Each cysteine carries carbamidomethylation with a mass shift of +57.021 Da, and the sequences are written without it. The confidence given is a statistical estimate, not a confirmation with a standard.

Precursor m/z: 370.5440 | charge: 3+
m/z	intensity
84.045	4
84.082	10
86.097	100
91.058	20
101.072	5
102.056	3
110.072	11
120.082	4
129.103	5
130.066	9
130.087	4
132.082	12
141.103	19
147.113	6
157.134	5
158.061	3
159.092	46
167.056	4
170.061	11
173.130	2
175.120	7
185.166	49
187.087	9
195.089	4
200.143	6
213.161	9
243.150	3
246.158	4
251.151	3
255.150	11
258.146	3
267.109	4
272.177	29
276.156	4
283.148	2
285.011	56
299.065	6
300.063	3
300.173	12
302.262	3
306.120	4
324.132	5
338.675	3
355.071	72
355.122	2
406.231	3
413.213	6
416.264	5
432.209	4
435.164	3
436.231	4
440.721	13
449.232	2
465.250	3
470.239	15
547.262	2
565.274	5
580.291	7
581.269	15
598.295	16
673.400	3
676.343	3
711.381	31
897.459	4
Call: VLWLQGHEK (99%)
Modified residues: none; Theoretical neutral mass: 1108.6029 Da; Explained intensity: 60%; Bond coverage: 7 of 8; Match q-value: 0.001
Identified fragments:
84.045	4	Imm-E-H2O
84.082	10	Imm-K-NH3
86.097	100	Imm-L/I
91.058	20	unassigned
101.072	5	Imm-Q
102.056	3	Imm-E
110.072	11	Imm-H
120.082	4	unassigned
129.103	5	y1-H2O
130.066	9	y2-NH3²⁺
130.087	4	y1-NH3
132.082	12	unassigned
141.103	19	unassigned
147.113	6	y1
157.134	5	unassigned
158.061	3	unassigned
159.092	46	Imm-W
167.056	4	unassigned
170.061	11	unassigned
173.130	2	unassigned
175.120	7	unassigned
185.166	49	a2
187.087	9	unassigned
195.089	4	int GH
200.143	6	unassigned
213.161	9	b2
243.150	3	unassigned
246.158	4	unassigned
251.151	3	unassigned
255.150	11	unassigned
258.146	3	y2-H2O
267.109	4	int HE
272.177	29	int LW-CO
276.156	4	y2
283.148	2	unassigned
285.011	56	unassigned
299.065	6	unassigned
300.063	3	unassigned
300.173	12	int LW
302.262	3	unassigned
306.120	4	int GHE-H2O
324.132	5	int GHE
338.675	3	unassigned
355.071	72	unassigned
355.122	2	unassigned
406.231	3	unassigned
413.213	6	y3
416.264	5	unassigned
432.209	4	unassigned
435.164	3	unassigned
436.231	4	int LQGH
440.721	13	y7-NH3²⁺
449.232	2	y7²⁺
465.250	3	unassigned
470.239	15	y4
547.262	2	unassigned
565.274	5	unassigned
580.291	7	y5-H2O
581.269	15	y5-NH3
598.295	16	y5
673.400	3	unassigned
676.343	3	unassigned
711.381	31	y6
897.459	4	y7

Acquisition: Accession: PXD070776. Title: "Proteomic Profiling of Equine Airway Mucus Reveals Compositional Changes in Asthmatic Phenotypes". The sample originates from Equus caballus. The sample: material: airway mucus from bronchoalveolar lavage fluid; extract: Alcian Blue precipitated mucus pellet, FASP tryptic digest. Proteins were proteolysed with trypsin. Spectra were acquired by HCD fragmentation; the instrument was Q Exactive HF.